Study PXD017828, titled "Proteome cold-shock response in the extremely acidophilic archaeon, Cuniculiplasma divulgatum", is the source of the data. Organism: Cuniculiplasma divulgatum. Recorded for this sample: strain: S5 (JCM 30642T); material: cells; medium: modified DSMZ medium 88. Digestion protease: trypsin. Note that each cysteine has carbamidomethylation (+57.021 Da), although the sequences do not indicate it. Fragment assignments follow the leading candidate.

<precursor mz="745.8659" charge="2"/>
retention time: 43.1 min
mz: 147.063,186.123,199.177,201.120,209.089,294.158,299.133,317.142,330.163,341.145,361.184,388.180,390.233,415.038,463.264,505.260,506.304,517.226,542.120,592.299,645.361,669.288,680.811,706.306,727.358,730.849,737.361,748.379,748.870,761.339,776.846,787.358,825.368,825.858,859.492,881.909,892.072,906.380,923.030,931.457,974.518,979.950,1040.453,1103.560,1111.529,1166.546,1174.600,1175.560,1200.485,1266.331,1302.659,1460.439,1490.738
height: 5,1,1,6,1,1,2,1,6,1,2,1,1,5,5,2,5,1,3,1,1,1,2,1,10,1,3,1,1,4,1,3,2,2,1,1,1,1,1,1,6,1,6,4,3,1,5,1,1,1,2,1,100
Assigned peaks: 299.13 b3-H2O; 317.14 b3; 388.18 b4; 517.23 b5; 645.36 y5; 737.36 precursor-NH3(2+); 859.49 y7; 974.52 y8; 1103.56 y9; 1174.60 y10; 1302.66 y11; 1490.74 precursor
Best match: STQAEDLTQEQLK, probability 0.90
Error: -5.9 ppm | Cleavages seen: 6 of 12 | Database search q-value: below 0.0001 | Protein match: Aldo/keto reductase family oxidoreductase (CPM_1464, A0A1N5VQA5) | Protein's organism: Cuniculiplasma divulgatum | Neutral mass: 1489.717 Da | Residues whose order the peaks leave open: S1-T2, L7-T8, Q9-K13